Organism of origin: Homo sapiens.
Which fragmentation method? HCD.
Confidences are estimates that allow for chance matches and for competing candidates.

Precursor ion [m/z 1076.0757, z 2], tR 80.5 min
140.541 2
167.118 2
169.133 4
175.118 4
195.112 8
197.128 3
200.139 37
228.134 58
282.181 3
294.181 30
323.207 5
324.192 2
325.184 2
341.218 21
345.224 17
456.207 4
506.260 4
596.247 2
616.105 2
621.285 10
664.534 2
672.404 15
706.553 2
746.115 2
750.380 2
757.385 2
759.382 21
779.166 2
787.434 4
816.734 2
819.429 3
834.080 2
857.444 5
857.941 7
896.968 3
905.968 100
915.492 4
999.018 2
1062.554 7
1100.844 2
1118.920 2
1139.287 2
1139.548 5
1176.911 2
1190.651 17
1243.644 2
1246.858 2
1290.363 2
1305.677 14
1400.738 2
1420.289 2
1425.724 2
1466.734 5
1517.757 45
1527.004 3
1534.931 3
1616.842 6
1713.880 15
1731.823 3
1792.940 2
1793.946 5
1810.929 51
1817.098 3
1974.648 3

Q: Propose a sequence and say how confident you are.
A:
#1 NLIPPVPDDKFQDLVDAVR (prob. 99%)

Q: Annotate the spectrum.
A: 167.118 is internal PP-CO, 169.133 is internal PV-CO, 175.118 is y_1, 195.112 is internal PP, 197.128 is internal PV, 200.139 is a_2, 228.134 is b_2, 294.181 is internal PPV, 323.207 is b_3-H2O, 324.192 is b_3-NH3, 341.218 is b_3, 345.224 is y_3, 456.207 is internal PDDK, 506.260 is internal PPVPD, 621.285 is internal PPVPDD, 672.404 is y_6, 750.380 is y_13-H2O++, 759.382 is y_13++, 787.434 is y_7, 857.444 is y_15++, 857.941 is y_15++ M+1, 896.968 is y_16-H2O++, 905.968 is y_16++, 915.492 is y_8, 1062.554 is y_9, 1190.651 is y_10, 1305.677 is y_11, 1517.757 is y_13, 1713.880 is y_15, 1810.929 is y_16

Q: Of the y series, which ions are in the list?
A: y1, y3, y6, y7, y8, y9, y10, y11, y13, y15 and y16.